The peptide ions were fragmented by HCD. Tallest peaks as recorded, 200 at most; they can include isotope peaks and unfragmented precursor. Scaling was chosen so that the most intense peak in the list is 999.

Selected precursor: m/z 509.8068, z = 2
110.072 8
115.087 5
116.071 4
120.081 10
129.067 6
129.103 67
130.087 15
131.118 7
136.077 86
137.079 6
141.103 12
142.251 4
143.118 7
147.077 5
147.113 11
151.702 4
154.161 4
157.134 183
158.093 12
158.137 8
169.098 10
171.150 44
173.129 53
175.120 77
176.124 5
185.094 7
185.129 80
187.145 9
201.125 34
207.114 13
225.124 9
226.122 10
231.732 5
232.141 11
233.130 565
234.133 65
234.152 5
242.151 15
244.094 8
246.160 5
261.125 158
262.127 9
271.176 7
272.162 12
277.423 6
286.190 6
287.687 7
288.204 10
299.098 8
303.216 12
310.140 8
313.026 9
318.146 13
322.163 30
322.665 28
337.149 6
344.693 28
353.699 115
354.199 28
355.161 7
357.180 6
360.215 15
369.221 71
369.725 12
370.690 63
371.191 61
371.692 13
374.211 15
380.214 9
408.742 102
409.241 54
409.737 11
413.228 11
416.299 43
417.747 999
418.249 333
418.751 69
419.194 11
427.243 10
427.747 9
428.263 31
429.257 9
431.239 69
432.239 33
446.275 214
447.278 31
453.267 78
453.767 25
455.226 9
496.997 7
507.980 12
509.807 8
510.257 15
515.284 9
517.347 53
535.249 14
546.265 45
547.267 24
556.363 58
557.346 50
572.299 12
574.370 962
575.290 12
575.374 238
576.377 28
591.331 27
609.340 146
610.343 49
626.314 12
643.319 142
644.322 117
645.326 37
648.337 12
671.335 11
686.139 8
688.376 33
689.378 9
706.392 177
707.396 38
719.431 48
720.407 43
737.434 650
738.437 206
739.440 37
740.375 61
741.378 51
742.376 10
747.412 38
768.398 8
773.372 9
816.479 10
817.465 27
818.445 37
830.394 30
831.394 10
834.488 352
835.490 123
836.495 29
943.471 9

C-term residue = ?
Lysine [K].

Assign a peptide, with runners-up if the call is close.
LAPYGTLRK
Est. probability: 99%

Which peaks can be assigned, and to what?
y1-H2O 129.103, y1-NH3 130.087, imm. Y 136.077, imm. Y iso1 137.079, int(AP-CO) 141.103, y1 147.113, a2 157.134, a2 iso1 158.137, int(AP) 169.098, b2 185.129, int(PY-CO) 233.130, int(PY-CO) iso1 234.133, int(PY) 261.125, int(PY) iso1 262.127, int(GTL) 272.162, y2-NH3 286.190, y5 2+ 287.687, y2 303.216, int(PYG) 318.146, y6-H2O 2+ 360.215, y6 2+ 369.221, y6 2+ iso1 369.725, y7-H2O 2+ 408.742, y7-H2O 2+ iso1 409.241, y3 416.299, y7 2+ 417.747, y7 2+ iso1 418.249, y7 2+ iso2 418.751, int(PYGT) 419.194, int(GTLR) 428.263, y8 2+ 453.267, y8 2+ iso1 453.767, precursor 2+ 509.807, y4 517.347, y5-H2O 556.363, y5-NH3 557.346, y5 574.370, y5 iso1 575.374, y5 iso2 576.377, int(PYGTLR) 688.376, int(PYGTLR) iso1 689.378, y6-NH3 720.407, y6 737.434, y6 iso1 738.437, y6 iso2 739.440, y7-H2O 816.479, y7-NH3 817.465, y7 834.488, y7 iso1 835.490, y7 iso2 836.495

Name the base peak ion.
The signal at m/z 417.747 is annotated y7 2+: the last 7 residues (PYGTLRK), charge 2+.

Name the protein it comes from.
Synaptotagmin-12 (SYT12, Q8IV01), residues 122 to 130.

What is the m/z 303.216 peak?
Peak at m/z 303.216, assigned y2: the last 2 residues (RK), charge 1+.

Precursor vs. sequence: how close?
The calculated m/z is 509.8058, so the error is +1.9 ppm.